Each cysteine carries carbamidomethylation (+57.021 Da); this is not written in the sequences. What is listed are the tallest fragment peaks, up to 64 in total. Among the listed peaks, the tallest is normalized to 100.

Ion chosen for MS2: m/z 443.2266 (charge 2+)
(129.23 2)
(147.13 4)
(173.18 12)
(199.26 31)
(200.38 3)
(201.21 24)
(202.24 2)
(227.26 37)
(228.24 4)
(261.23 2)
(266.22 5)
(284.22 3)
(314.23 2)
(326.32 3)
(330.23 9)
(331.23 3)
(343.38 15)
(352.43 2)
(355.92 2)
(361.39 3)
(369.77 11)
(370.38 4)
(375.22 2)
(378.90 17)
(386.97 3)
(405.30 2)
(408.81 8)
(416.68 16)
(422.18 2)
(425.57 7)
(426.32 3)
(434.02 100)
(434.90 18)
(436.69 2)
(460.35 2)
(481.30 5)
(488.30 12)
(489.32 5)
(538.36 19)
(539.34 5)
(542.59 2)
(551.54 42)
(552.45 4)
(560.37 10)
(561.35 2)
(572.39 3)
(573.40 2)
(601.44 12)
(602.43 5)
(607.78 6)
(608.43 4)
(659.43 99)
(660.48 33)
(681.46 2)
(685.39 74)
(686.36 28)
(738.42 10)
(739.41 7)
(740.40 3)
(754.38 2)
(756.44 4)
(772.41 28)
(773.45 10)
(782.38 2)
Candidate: ISFGGYNK (99%)
Mods: none
Chemical formula: C41H60N10O12
Calculated mass: 884.4392 Da
Error: -0.6 ppm
Share of listed intensity explained: 42%
Cleavages seen: 6 of 7
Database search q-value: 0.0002
Precursor neutral mass: 884.439 Da
Order not fixed by the main ion series: G5-Y6
Peak assignments:
(129.23 2) y1-H2O
(147.13 4) y1
(173.18 12) a2
(199.26 31) unassigned
(200.38 3) unassigned
(201.21 24) b2
(202.24 2) unassigned
(227.26 37) unassigned
(228.24 4) unassigned
(261.23 2) y2
(266.22 5) unassigned
(284.22 3) unassigned
(314.23 2) unassigned
(326.32 3) unassigned
(330.23 9) b3-H2O
(331.23 3) unassigned
(343.38 15) y6++
(352.43 2) unassigned
(355.92 2) unassigned
(361.39 3) unassigned
(369.77 11) unassigned
(370.38 4) unassigned
(375.22 2) unassigned
(378.90 17) unassigned
(386.97 3) unassigned
(405.30 2) b4
(408.81 8) unassigned
(416.68 16) unassigned
(422.18 2) unassigned
(425.57 7) unassigned
(426.32 3) unassigned
(434.02 100) precursor-H2O++
(434.90 18) unassigned
(436.69 2) unassigned
(460.35 2) unassigned
(481.30 5) y4
(488.30 12) unassigned
(489.32 5) unassigned
(538.36 19) y5
(539.34 5) y5 M+1
(542.59 2) unassigned
(551.54 42) unassigned
(552.45 4) unassigned
(560.37 10) unassigned
(561.35 2) unassigned
(572.39 3) unassigned
(573.40 2) unassigned
(601.44 12) unassigned
(602.43 5) unassigned
(607.78 6) unassigned
(608.43 4) unassigned
(659.43 99) unassigned
(660.48 33) unassigned
(681.46 2) unassigned
(685.39 74) y6
(686.36 28) y6 M+1
(738.42 10) unassigned
(739.41 7) unassigned
(740.40 3) unassigned
(754.38 2) y7-H2O
(756.44 4) unassigned
(772.41 28) y7
(773.45 10) y7 M+1
(782.38 2) unassigned

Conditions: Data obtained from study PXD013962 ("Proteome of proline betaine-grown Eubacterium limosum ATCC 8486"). Organism(s): Eubacterium limosum. Anaerobic cultures harvested at OD600 0.45; cryogrinding, RIPA and urea/thiourea lysis, TCA precipitation, trypsin digestion; 2D LC (high-pH C18, 8 fractions, then low-pH C18) on Orbitrap Fusion with CID/ETD ion-trap MS2. Conditions of this sample: strain: ATCC 8486; material: cells; medium: defined medium with 50 mM proline betaine; treatment: growth substrate proline betaine. Digestion protease: trypsin. Spectrometer: Orbitrap Fusion. Fragment m/z values are accurate only to about 0.5.